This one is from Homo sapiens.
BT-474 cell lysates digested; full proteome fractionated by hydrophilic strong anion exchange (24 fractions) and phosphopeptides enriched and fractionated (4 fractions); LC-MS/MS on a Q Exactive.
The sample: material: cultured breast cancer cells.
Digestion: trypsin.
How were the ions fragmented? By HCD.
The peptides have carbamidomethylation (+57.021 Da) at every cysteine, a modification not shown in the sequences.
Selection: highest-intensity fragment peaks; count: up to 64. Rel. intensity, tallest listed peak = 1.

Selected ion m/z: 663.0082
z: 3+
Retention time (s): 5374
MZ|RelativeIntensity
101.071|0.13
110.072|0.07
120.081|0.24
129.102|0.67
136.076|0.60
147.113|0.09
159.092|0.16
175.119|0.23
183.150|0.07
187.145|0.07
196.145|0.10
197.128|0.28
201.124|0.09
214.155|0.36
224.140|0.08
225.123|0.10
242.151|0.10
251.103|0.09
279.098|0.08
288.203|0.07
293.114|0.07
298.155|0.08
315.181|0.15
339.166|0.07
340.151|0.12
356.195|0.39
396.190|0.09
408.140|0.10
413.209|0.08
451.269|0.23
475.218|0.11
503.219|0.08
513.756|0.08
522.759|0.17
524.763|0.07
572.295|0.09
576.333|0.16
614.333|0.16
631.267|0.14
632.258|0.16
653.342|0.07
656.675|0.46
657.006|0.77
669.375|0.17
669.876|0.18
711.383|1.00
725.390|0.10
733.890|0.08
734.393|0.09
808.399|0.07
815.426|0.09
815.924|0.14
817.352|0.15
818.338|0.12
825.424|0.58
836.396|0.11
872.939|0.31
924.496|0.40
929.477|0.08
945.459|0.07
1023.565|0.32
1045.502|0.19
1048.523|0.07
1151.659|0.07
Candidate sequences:
  QLDYEWKVVNPYYLR isolated at M+1 - 0.90
Modifications: none; Formula: C95H136N22O25; Share of listed intensity explained: 78%; Source protein: 5'-AMP-activated protein kinase catalytic subunit alpha-1 (PRKAA1, Q13131); Position in protein: 430-444; Species: Homo sapiens; Neutral mass: 1986.003 Da (M+1 peak); Order not fixed by the main ion series: none
Assigned peaks: 175.119 y1 +R, 288.203 y2 +L, 451.269 y3 +Y, 614.333 y4 +Y, 711.383 y5 +P, 356.195 y5(2+), 825.424 y6 +N, 924.496 y7 +V, 1023.565 y8 +V, 1151.659 y9 +K, 576.333 y9(2+), 669.375 y10(2+) +W, 733.890 y11(2+) +E, 815.426 y12(2+) +Y, 872.939 y13(2+) +D, 929.477 y14(2+) +L, 242.151 b2 +QL, 808.399 y6-17, 224.140 b2-18, 225.123 b2-17, 339.166 b3-18, 340.151 b3-17, 503.219 b4-17, 631.267 b5-18, 632.258 b5-17, 817.352 b6-18, 818.338 b6-17, 1045.502 b8-17, 522.759 b8-18(2+), 572.295 b9-18(2+), 101.071 a1, 214.155 a2, 656.675 parent-18(3+), 657.006 parent-17(3+), 251.103 internal-DY-28, 279.098 internal-DY, 293.114 internal-YE, 315.181 internal-WK, 408.140 internal-DYE, 136.076 Imm-Y, 159.092 Imm-W, 669.876 y10(2+) M+1, 734.393 y11(2+) M+1, 815.924 y12(2+) M+1